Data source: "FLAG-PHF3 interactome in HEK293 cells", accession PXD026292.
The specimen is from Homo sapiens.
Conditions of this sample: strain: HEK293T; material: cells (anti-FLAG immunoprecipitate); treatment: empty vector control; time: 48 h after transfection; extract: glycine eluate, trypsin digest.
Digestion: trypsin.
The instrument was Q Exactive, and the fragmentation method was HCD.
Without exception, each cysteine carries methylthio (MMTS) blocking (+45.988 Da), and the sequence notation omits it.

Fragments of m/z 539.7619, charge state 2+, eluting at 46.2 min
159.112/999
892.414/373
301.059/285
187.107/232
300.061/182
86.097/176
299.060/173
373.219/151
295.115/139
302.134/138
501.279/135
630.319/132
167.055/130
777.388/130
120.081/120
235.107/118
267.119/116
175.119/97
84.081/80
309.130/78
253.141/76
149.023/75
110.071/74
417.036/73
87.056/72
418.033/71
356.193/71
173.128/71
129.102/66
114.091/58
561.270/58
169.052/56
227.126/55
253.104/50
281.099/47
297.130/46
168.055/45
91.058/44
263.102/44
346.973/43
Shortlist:
1. SVDFEQPTR, near certain, 99%
Mods: none
Chemical formula: C46H71N13O17
Precursor mass error: +0.1 ppm
Matched intensity: 53%
Backbone bonds with an ion: 6 of 8
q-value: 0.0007
Source protein: RNA-binding protein 10 (RBM10, P98175)
Species: Homo sapiens
Observed mass: 1077.509 Da
Cleavage: one end was not made by the enzyme
Residues the ladder does not order: S1-V2, P7-T8
Fragment assignments:
- 120.08: imm. F
- 159.11: a2
- 175.12: y1
- 187.11: b2
- 235.11: int. DF-CO
- 263.10: int. DF
- 302.13: b3
- 356.19: y3-NH3
- 373.22: y3
- 501.28: y4
- 630.32: y5
- 777.39: y6
- 892.41: y7